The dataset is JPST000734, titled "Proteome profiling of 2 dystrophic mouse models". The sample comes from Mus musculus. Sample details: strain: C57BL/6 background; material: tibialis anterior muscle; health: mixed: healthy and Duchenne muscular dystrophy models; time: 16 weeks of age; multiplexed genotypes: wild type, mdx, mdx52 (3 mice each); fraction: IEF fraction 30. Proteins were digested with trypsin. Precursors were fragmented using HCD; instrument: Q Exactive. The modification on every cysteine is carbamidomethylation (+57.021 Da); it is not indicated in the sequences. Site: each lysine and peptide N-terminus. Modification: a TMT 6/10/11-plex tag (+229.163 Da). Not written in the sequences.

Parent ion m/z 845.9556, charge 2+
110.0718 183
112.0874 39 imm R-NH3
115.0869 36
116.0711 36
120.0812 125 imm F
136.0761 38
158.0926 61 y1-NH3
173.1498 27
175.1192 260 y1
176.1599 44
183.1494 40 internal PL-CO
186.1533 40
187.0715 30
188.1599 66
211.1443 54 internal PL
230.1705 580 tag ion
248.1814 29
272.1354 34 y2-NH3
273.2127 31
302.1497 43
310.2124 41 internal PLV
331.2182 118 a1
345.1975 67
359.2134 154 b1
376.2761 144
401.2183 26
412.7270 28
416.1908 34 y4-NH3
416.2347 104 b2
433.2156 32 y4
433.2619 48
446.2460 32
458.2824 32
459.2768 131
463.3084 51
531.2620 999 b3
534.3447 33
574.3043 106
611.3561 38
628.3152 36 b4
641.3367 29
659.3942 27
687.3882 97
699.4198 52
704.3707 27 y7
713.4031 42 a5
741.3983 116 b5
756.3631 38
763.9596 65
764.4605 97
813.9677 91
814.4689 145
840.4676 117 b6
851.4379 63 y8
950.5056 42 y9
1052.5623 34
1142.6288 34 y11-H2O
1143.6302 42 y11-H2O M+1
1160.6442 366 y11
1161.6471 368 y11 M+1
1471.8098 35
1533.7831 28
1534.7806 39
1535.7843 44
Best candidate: EGDPLVFATVGSNR (confidence 0.99)
Molecular formula: C71[13C]4H120N19[15N]O24
Bonds covered: 9 of 13
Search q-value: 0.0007
From protein: Polycomb protein EED (Eed, Q921E6)
Species: Mus musculus
Observed mass: 1689.897 Da
Residues the ladder does not order: A8-V10, G11-N13